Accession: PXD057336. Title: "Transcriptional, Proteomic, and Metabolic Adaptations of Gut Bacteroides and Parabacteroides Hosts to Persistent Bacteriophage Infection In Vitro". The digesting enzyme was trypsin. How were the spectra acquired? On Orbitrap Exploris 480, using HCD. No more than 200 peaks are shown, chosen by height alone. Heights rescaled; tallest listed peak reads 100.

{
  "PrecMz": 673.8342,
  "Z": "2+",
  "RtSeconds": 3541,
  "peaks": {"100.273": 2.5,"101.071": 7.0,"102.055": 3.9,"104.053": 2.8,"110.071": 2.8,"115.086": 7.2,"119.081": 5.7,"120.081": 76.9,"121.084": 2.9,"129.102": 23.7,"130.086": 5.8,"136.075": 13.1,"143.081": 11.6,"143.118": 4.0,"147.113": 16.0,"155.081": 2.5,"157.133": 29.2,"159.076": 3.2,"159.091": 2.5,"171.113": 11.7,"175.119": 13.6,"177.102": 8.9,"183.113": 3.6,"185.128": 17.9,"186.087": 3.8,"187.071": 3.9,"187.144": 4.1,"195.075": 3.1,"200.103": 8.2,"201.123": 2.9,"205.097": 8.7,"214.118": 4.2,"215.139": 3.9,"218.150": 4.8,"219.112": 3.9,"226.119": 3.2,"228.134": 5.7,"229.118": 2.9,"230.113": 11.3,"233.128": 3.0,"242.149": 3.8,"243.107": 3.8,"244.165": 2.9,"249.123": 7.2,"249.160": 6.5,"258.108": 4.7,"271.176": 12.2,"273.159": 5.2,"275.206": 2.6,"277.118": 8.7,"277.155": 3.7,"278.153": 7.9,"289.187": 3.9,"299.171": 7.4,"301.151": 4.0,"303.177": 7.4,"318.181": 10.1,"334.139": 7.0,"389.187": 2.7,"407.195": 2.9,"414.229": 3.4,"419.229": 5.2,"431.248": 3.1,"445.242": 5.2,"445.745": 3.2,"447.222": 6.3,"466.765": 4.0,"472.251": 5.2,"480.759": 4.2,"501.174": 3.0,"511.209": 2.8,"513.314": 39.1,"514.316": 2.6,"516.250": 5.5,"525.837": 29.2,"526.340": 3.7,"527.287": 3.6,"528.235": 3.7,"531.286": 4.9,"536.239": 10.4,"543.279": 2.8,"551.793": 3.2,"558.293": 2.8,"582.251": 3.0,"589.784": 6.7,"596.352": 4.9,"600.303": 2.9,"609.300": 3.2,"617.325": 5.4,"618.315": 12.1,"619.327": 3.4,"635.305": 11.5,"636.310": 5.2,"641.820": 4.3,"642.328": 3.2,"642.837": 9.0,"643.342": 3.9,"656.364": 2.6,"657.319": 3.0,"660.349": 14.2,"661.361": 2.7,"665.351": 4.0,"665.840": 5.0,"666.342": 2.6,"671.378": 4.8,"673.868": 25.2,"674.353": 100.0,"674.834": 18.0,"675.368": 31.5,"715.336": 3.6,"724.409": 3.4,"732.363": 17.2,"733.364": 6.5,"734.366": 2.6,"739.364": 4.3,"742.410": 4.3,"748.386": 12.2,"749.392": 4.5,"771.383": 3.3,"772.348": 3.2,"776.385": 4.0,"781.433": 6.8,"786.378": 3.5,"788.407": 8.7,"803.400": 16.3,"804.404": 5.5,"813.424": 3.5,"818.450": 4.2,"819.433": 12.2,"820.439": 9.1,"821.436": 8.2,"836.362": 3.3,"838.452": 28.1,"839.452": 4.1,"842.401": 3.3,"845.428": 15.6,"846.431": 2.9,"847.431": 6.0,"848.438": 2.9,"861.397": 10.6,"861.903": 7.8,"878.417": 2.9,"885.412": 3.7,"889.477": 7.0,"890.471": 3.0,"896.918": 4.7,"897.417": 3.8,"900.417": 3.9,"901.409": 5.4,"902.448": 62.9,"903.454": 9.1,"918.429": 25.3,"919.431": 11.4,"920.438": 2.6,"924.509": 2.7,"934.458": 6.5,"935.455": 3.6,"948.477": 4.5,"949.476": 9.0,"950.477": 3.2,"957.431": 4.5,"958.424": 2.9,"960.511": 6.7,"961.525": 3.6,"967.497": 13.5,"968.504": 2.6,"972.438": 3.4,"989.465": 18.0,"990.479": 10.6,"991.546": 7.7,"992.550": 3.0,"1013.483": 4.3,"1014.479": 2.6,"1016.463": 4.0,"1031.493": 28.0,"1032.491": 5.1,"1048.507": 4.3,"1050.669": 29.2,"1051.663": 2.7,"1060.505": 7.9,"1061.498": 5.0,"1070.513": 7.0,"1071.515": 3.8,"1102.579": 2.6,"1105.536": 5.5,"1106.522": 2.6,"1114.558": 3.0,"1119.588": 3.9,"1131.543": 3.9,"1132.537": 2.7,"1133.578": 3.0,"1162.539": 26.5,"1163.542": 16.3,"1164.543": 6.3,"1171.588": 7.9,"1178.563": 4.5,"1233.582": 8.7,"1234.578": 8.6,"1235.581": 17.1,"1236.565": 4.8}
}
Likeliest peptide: LAGGNDALVEEMK
Reliability: 0.99
Close rivals: -
Modified residues: none | Elemental formula: C56H95N15O21S | Error: -0.7 ppm | Share of listed intensity explained: 18% | Cleavages seen: 12 of 12 | Residues whose order the peaks leave open: none
Peak labels: 102.055 -> imm E, 104.053 -> imm M, 129.102 -> y1-H2O, 130.086 -> y1-NH3, 147.113 -> y1, 157.133 -> a2, 185.128 -> b2, 242.149 -> b3, 271.176 -> a4, 278.153 -> y2, 299.171 -> b4, 389.187 -> y3-H2O, 407.195 -> y3, 511.209 -> b6-NH3, 528.235 -> b6, 536.239 -> y4, 582.251 -> b7-NH3, 635.305 -> y5, 636.310 -> y5 isotope, 748.386 -> y6, 749.392 -> y6 isotope, 819.433 -> y7, 820.439 -> y7 isotope, 821.436 -> y7 2nd isotope, 934.458 -> y8, 935.455 -> y8 isotope, 1048.507 -> y9, 1162.539 -> y11, 1163.542 -> y11 isotope, 1164.543 -> y11 2nd isotope, 1233.582 -> y12, 1234.578 -> y12 isotope
Probably mixed in: IDKNSIFAAAADANSNQAAK [z=3] - 218.150 -> y2, 229.118 -> b2, 289.187 -> y3, 531.286 -> y5, 732.363 -> y7, 803.400 -> y8, 889.477 -> b8, 918.429 -> y9, 960.511 -> b9, 989.465 -> y10, 1060.505 -> y11, 1131.543 -> y12